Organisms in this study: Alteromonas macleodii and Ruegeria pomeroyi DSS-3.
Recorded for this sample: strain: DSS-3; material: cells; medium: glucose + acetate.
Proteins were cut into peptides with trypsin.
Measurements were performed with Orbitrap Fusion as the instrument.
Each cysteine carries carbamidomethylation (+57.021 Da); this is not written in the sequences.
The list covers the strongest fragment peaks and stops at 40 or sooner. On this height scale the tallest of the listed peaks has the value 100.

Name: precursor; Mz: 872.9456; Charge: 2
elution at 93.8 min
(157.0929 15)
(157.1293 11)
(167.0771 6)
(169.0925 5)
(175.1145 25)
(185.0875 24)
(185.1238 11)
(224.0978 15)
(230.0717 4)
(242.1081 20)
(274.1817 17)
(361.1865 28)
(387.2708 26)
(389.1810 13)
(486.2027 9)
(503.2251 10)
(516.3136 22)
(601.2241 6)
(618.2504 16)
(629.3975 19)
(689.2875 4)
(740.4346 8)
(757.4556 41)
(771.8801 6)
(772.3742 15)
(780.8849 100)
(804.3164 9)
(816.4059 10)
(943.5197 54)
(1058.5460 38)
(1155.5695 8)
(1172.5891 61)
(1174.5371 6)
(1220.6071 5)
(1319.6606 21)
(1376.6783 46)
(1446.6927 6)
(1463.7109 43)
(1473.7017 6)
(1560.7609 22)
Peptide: LAPSGFNDADQLEIVR (confident)
Modified residues: none | Calculated monoisotopic mass: 1743.8792 Da | Mass error: -1.4 ppm | Intensity explained: 72% | Cleavages seen: 12 of 15 | Protein: Chromosome partition protein Smc (smc, Q5LNH7) | Taxon: Ruegeria pomeroyi | Neutral mass: 1743.877 Da | Residues the ladder does not order: A9-D10, I14-R16
Peak assignments: y14++ = 780.88; y10 = 1172.59; y8 = 943.52; y12 = 1376.68; y13 = 1463.71; y6 = 757.46; y9 = 1058.55; y3 = 387.27; y14 = 1560.76; y4 = 516.31; y11 = 1319.66; y5 = 629.40; int(PSGFND) = 618.25; y14-NH3++ = 772.37; int(PSGF) = 389.18; y15++ = 816.41; int(PSGFN) = 503.23; y6-NH3 = 740.43; y10-NH3 = 1155.57; y14-H2O++ = 771.88; y13-NH3 = 1446.69